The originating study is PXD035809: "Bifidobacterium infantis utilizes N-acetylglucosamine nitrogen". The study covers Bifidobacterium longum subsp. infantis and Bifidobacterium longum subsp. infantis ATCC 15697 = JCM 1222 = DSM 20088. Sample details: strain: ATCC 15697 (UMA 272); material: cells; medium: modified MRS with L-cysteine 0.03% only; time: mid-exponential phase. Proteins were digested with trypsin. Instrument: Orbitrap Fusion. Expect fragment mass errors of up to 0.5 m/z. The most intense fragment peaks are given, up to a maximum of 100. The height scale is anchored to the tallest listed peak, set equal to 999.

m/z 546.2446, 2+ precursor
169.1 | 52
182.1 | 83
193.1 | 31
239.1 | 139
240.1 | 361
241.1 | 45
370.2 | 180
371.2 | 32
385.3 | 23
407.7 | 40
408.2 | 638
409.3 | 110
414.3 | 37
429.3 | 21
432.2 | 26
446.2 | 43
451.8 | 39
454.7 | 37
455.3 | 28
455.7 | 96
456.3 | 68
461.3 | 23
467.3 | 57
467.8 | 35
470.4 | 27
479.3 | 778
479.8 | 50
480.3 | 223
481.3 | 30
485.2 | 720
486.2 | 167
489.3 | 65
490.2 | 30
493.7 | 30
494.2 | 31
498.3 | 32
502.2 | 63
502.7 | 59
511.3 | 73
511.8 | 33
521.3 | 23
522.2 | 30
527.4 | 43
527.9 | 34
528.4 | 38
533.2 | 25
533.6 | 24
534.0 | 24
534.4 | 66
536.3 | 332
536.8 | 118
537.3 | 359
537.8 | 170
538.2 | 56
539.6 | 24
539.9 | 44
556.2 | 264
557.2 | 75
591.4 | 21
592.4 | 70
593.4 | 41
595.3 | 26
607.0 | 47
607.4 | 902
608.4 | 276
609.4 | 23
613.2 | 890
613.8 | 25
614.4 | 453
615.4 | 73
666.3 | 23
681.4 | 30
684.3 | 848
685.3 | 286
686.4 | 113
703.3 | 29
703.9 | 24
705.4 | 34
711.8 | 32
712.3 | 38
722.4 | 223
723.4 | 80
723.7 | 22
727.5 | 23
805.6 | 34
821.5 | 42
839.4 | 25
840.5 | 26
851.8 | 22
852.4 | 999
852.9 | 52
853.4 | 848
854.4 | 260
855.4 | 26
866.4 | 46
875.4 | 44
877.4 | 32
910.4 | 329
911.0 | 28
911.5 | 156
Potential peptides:
1. PAAPAAGADMGY 99%
Modified residues: none
Monoisotopic mass: 1090.4753 Da
Mass error: -0.6 ppm
Matched intensity: 66%
Cleavages seen: 9 of 11
Source protein: Chaperonin GroEL (groEL, B7GPR8)
Organism: Bifidobacterium longum
Residues whose order the peaks leave open: P1-A2, P4-A5
Labelled peaks: 852.4 y9 | 607.4 b8 | 613.2 y6 | 684.3 y7 | 479.3 b6 | 485.2 y4 | 408.2 b5 | 240.1 b3 | 537.3 p-H2O++ | 536.3 b7 | 910.4 b11 | 685.3 y7 isotope | 608.4 b8 isotope | 556.2 y5 | 722.4 b9 | 370.2 y3 | 486.2 y4 isotope | 239.1 y2 | 409.3 b5 isotope | 182.1 y1 | 723.4 b9 isotope | 557.2 y5 isotope | 169.1 b2 | 371.2 y3 isotope | 595.3 y6-H2O | 666.3 y7-H2O | 461.3 b6-H2O